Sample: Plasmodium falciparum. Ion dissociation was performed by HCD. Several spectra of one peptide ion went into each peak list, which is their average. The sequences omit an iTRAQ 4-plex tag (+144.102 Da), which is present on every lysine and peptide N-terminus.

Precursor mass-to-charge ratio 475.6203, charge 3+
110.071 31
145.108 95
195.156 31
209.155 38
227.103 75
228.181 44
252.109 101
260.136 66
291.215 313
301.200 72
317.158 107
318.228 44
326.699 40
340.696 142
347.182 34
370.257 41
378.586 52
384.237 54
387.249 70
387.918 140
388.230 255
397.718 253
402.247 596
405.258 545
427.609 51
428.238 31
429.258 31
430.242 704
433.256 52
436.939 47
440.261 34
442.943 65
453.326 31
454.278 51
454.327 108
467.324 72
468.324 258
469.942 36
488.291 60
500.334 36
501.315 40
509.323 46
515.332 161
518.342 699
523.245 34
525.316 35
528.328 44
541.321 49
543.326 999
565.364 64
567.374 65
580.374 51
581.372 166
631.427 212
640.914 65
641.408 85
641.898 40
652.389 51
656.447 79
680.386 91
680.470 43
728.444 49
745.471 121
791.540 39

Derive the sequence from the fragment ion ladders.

The neutral mass calculated from the precursor m/z 475.6203 and charge 3+ is 1423.839 Da.

y ladder from the C-terminus, baseline water + proton = 19.018:
y1 291.215: +272.197 = K(+144.10)
y2 405.258: +114.043 = N
y3 518.342: +113.084 = L/I
y4 631.427: +113.085 = L/I
y5 745.471: +114.044 = N
Step from the last y ion to MH+: 679.38 = residues left unassigned

b fragments, read from the N-terminus, starting with one proton (1.007):
b1 260.136: +259.129 = D with the terminal +144.10
b2 317.158: +57.022 = G
b3 430.242: +113.084 = L/I
b4 543.326: +113.084 = L/I
b5 680.386: +137.060 = H

The peptide DGIIHNIINK is the match, with a theoretical mass of 1423.839 Da. Telling L from I takes more than these masses.

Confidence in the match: high
Annotated peaks:
110.071: imm H
145.108: cleaved tag
252.109: HN internal
260.136: b1
291.215: y1
317.158: b2
340.696: b5++
387.249: y2-H2O
388.230: y2-NH3
397.718: b6++
402.247: a3
405.258: y2
430.242: b3
433.256: y6-NH3++
469.942: prec-NH3+++
500.334: y3-H2O
501.315: y3-NH3
515.332: a4
518.342: y3
525.316: b4-H2O
543.326: b4
631.427: y4
652.389: a5
680.386: b5
728.444: y5-NH3
745.471: y5